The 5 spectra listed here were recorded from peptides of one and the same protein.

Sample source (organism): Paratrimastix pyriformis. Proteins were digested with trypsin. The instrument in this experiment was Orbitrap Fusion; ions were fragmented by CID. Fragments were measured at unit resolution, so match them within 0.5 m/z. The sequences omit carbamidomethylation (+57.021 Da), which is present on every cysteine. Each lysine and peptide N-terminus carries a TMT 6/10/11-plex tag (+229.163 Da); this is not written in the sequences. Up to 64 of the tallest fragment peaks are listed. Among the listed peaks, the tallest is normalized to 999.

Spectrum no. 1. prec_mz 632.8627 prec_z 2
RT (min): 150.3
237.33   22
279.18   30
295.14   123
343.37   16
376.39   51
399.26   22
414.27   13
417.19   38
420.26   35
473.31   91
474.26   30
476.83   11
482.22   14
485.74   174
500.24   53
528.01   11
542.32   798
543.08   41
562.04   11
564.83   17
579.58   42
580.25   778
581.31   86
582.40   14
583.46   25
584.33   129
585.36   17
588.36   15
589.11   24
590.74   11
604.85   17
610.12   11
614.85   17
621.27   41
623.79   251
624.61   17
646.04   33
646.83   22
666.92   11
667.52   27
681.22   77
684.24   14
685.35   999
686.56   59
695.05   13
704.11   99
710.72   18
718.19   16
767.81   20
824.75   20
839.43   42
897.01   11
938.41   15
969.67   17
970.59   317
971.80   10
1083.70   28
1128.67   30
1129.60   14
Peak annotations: {"295.14": "y2", "580.25": "y5", "681.22": "y6", "584.33": "b4", "685.35": "b5", "839.43": "b7", "970.59": "b8", "1083.70": "b9", "667.52": "b5-H2O", "623.79": "prec-H2O²⁺", "581.31": "y5 13C", "585.36": "b4 13C"}
ID: LAGLTPGMLY
Est. probability: 99%

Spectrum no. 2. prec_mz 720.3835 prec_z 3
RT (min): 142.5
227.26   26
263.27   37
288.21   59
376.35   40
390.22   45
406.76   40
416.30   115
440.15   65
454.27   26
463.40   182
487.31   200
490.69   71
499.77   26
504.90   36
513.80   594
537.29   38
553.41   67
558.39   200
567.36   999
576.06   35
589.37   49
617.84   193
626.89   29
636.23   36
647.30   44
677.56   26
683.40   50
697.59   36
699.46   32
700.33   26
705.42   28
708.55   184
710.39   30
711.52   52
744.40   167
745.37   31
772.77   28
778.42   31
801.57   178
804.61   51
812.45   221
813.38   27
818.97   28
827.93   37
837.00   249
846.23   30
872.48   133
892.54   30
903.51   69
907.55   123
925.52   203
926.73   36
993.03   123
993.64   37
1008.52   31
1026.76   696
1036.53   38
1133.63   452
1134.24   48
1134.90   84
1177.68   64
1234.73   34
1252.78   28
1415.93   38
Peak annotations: {"288.21": "y2", "416.30": "y3", "487.31": "y4", "558.39": "y5", "744.40": "y6", "454.27": "y7²⁺", "1036.53": "y8", "1133.63": "y9", "567.36": "y9²⁺", "683.40": "b5", "812.45": "b6", "925.52": "b7", "463.40": "b7²⁺", "1026.76": "b8", "513.80": "b8²⁺", "1252.78": "b10", "626.89": "b10²⁺", "708.55": "b11²⁺", "801.57": "b12²⁺", "837.00": "b13²⁺", "872.48": "b14²⁺", "993.03": "b16²⁺", "504.90": "b8-H2O²⁺", "553.41": "b9-H2O²⁺", "699.46": "b11-H2O²⁺", "827.93": "b13-H2O²⁺", "617.84": "y10²⁺ or b10-H2O²⁺", "907.55": "y7 or b7-H2O", "745.37": "y6 13C", "813.38": "b6 13C"}
ID: PIGGEELTPEYWAAQLR
Est. probability: 99%

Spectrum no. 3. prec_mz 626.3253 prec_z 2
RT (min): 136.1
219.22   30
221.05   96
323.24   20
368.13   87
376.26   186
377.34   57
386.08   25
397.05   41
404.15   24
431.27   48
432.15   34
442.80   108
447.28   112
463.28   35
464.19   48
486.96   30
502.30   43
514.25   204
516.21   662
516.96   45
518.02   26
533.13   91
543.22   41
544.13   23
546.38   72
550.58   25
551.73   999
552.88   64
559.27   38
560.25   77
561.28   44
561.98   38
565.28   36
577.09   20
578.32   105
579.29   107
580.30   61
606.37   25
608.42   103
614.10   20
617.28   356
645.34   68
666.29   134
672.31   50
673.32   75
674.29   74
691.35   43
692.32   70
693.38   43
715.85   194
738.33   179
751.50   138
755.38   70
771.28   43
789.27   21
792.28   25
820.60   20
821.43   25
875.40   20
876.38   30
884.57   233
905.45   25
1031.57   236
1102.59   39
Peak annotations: {"221.05": "y2", "368.13": "y3", "738.33": "y6", "514.25": "b3", "771.28": "b5", "884.57": "b6", "1031.57": "b7", "1102.59": "b8", "617.28": "prec-H2O²⁺"}
ID: VGQPCLFAM
Est. probability: 95%

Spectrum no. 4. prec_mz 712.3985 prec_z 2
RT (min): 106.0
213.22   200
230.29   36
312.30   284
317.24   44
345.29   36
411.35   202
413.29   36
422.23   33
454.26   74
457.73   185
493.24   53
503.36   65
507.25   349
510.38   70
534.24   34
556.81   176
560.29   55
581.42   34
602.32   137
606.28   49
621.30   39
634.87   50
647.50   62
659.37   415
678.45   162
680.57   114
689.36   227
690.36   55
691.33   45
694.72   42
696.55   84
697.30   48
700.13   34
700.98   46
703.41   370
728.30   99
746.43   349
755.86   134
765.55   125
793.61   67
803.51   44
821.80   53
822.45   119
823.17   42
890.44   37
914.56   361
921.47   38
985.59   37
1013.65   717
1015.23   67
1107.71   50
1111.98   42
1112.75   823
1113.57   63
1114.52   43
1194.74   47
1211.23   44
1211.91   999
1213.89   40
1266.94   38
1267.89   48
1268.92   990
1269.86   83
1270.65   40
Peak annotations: {"213.22": "y2", "312.30": "y3", "411.35": "y4", "510.38": "y5", "581.42": "y6", "678.45": "y7", "765.55": "y8", "1107.71": "y11", "317.24": "b1", "503.36": "b2", "560.29": "b3", "659.37": "b4", "746.43": "b5", "914.56": "b7", "1013.65": "b8", "1112.75": "b9", "1211.91": "b10", "1268.92": "b11", "703.41": "prec-H2O²⁺", "1113.57": "b9 13C", "1269.86": "b11 13C"}
ID: SWGVSPAVVVGH
Est. probability: 99%

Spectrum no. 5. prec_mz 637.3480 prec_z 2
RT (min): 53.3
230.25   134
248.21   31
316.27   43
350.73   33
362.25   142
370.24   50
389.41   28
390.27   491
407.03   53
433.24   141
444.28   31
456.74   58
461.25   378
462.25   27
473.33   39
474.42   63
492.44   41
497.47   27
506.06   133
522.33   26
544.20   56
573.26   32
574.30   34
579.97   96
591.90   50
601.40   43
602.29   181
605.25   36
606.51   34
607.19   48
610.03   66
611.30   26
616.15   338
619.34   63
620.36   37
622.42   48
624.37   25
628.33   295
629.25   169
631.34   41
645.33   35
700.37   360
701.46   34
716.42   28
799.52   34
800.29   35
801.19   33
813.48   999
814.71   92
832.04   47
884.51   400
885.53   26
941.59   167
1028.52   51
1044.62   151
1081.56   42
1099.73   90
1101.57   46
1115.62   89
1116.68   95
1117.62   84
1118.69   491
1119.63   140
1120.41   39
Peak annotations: {"574.30": "y5", "645.33": "y6", "716.42": "y7", "813.48": "y8", "884.51": "y9", "390.27": "b1", "700.37": "b5", "941.59": "b7", "1028.52": "b8", "1099.73": "b9", "316.27": "y3-NH3", "611.30": "b4-H2O", "1081.56": "b9-H2O", "362.25": "a1", "433.24": "a2", "601.40": "a4", "461.25": "y4 or b2", "701.46": "b5 13C", "885.53": "y9 13C"}
ID: CAPAALQSAR
Est. probability: 99%

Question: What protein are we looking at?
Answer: 6-deoxyerythronolide-B synthase EryA1 (PAPYR_2110, A0ABQ8UUU9).